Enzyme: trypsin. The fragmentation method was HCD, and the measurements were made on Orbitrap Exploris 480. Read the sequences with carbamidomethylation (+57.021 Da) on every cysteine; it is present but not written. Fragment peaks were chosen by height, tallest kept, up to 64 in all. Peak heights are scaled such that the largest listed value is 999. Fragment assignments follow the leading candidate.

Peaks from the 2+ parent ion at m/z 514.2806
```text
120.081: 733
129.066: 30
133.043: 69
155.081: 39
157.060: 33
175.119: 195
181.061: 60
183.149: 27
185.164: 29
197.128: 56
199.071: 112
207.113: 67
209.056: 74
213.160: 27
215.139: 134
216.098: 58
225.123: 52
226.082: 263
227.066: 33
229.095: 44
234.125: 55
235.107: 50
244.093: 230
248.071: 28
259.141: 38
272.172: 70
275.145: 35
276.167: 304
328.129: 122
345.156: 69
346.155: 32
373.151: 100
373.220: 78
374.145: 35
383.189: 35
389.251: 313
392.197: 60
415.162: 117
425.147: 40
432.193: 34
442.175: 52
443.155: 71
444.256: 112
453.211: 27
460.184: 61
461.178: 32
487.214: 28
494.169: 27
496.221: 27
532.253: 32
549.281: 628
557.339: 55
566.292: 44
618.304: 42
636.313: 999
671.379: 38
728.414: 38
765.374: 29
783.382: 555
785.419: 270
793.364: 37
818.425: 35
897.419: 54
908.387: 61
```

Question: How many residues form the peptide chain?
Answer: It has 10 residues.

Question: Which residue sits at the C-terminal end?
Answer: Arginine (R)

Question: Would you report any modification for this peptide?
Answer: None to report.

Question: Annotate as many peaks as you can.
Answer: y1 (175.119); y2 (272.172); y3 (373.220); y4 (444.256); y5 (557.339); y6 (671.379); y8 (785.419); b2-H2O (225.123); b5-H2O (453.211); b6-H2O (566.292); a2 (215.139)

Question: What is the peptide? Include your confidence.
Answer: ELGGNLATPR, probability 0.99
Looks chimeric with: ENFSCLTR [z=2] - b2 (244.093); y2 (276.167); y3 (389.251); y4 (549.281); y5 (636.313); y6 (783.382); y7 (897.419)